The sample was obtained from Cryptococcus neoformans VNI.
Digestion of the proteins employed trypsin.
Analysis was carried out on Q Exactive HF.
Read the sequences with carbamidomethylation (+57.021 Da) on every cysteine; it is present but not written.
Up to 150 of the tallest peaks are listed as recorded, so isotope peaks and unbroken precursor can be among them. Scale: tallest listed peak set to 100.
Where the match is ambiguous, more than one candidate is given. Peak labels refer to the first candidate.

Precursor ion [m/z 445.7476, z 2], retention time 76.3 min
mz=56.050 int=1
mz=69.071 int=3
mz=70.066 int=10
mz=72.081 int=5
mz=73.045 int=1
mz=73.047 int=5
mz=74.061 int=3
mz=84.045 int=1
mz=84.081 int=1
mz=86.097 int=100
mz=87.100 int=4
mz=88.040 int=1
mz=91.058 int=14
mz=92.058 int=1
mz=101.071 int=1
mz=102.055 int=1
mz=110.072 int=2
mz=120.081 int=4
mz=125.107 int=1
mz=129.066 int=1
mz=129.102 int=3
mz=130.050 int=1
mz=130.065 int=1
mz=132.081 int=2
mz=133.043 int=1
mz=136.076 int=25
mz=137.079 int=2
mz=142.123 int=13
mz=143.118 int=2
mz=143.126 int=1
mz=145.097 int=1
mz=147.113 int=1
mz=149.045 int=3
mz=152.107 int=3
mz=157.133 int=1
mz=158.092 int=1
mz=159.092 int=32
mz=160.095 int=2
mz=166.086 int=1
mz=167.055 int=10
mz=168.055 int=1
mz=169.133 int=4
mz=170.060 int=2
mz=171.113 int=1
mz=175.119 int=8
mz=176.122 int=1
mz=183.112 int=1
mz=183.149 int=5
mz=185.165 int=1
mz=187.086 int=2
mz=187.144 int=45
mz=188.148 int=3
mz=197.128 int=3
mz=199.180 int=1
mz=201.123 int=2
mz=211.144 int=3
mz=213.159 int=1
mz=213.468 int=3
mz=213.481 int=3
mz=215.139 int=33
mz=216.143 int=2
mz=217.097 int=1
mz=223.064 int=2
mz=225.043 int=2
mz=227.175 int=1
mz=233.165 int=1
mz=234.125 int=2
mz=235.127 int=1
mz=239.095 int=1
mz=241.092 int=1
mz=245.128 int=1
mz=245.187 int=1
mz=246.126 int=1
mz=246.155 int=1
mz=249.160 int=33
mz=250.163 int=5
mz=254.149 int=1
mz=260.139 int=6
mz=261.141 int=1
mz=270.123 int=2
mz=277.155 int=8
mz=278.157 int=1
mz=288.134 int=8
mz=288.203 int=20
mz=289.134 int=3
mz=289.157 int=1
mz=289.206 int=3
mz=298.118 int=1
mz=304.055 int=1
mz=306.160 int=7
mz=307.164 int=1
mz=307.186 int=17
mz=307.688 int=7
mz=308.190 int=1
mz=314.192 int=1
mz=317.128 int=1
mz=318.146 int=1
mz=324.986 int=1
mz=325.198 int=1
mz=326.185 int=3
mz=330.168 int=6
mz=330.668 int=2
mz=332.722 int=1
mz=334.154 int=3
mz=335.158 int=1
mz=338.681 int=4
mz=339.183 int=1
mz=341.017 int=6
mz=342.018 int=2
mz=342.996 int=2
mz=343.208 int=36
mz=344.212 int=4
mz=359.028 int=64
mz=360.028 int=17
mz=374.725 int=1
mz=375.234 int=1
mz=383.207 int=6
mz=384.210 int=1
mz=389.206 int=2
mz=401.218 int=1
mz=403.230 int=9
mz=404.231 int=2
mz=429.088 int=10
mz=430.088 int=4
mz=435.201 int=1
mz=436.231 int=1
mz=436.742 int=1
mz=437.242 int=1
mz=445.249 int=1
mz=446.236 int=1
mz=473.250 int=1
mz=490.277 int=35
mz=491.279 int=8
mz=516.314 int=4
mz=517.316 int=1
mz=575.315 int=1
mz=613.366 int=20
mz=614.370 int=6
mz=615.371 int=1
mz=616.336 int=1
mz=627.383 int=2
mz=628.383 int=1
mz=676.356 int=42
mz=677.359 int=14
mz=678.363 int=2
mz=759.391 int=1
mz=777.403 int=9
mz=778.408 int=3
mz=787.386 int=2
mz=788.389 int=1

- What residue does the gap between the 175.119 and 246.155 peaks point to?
  With a residue mass of 71.037, alanine (A) matches the gap of 71.036.

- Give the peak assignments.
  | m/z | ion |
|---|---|
| 175.119 | y1 |
| 246.155 | y2 |
| 343.208 | y3 |
| 490.277 | y4 |
| 676.356 | y5 |
| 338.681 | y5^2+ |
| 777.403 | y6 |
| 389.206 | y6^2+ |
| 215.139 | b2 |
| 401.218 | b3 |
| 158.092 | y1-NH3 |
| 325.198 | y3-H2O |
| 326.185 | y3-NH3 |
| 473.250 | y4-NH3 |
| 330.168 | y5-NH3^2+ |
| 759.391 | y6-H2O |
| 197.128 | b2-H2O |
| 383.207 | b3-H2O |
| 187.144 | a2 |
| 436.742 | p-H2O^2+ |
| 245.128 | internal FP |
| 260.139 | internal TW-CO |
| 270.123 | internal TW-H2O |
| 288.134 | internal TW |
| 306.160 | internal WF-CO |
| 334.154 | internal WF |
| 435.201 | internal TWF |
| 70.066 | P immonium |
| 74.061 | T immonium |
| 86.097 | L/I immonium |
| 120.081 | F immonium |
| 159.092 | W immonium |
| 87.100 | L/I immonium isotope |
| 160.095 | W immonium isotope |
| 176.122 | y1 isotope |
| 188.148 | a2 isotope |
| 216.143 | b2 isotope |
| 261.141 | internal TW-CO isotope |
| 307.164 | internal WF-CO isotope |
| 330.668 | y5-NH3^2+ isotope |
| 335.158 | internal WF isotope |
| 339.183 | y5^2+ isotope |
| 344.212 | y3 isotope |
| 384.210 | b3-H2O isotope |
| 437.242 | p-H2O^2+ isotope |
| 491.279 | y4 isotope |
| 677.359 | y5 isotope |
| 678.363 | y5 2nd isotope |
| 778.408 | y6 isotope |

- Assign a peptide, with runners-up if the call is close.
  {"ITWFPAR": 0.95}

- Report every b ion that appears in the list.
  b2 and b3.

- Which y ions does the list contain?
  y1, y2, y3, y4, y5 and y6.

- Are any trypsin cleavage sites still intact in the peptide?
  Count: 0.

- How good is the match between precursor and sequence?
  Since the calculated m/z is 445.7478, the error works out to -0.4 ppm.